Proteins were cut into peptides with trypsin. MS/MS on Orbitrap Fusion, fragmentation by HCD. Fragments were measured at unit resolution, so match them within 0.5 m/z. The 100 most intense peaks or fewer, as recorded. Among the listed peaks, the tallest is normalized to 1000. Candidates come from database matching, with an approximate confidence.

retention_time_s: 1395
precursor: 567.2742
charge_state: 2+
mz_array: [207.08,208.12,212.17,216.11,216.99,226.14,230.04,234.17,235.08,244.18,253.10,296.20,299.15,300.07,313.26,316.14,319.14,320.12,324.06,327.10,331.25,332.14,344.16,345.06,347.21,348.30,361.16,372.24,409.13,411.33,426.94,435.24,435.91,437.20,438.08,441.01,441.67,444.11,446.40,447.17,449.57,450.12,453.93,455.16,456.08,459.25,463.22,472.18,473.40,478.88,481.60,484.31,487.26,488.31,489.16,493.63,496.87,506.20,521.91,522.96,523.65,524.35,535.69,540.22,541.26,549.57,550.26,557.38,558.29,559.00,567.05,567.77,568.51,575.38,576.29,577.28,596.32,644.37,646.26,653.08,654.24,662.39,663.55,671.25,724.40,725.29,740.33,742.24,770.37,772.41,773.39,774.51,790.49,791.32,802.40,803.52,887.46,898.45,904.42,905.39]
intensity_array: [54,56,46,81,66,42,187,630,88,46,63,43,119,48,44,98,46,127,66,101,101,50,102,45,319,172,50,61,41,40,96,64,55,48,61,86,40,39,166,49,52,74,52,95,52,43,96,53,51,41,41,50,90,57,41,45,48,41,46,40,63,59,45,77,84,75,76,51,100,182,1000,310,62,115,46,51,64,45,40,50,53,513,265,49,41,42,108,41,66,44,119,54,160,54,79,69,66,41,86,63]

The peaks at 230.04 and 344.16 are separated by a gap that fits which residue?
For a gap of 114.12, the match is asparagine (N), with residue mass 114.04.

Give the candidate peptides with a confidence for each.
GGDNQSEVISK
P(correct): 0.99

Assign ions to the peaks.
| m/z | ion |
|---|---|
| 234.17 | y2 |
| 347.21 | y3 |
| 446.40 | y4 |
| 575.38 | y5 |
| 662.39 | y6 |
| 790.49 | y7 |
| 904.42 | y8 |
| 230.04 | b3 |
| 344.16 | b4 |
| 472.18 | b5 |
| 216.11 | y2-H2O |
| 557.38 | y5-H2O |
| 644.37 | y6-H2O |
| 772.41 | y7-H2O |
| 773.39 | y7-NH3 |
| 887.46 | y8-NH3 |
| 212.17 | b3-H2O |
| 327.10 | b4-NH3 |
| 455.16 | b5-NH3 |
| 541.26 | b6-H2O |
| 671.25 | b7-NH3 |
| 316.14 | a4 |
| 576.29 | y5+i |
| 663.55 | y6+i |
| 774.51 | y7-NH3+i |
| 791.32 | y7+i |
| 905.39 | y8+i |

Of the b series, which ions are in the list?
b3, b4 and b5.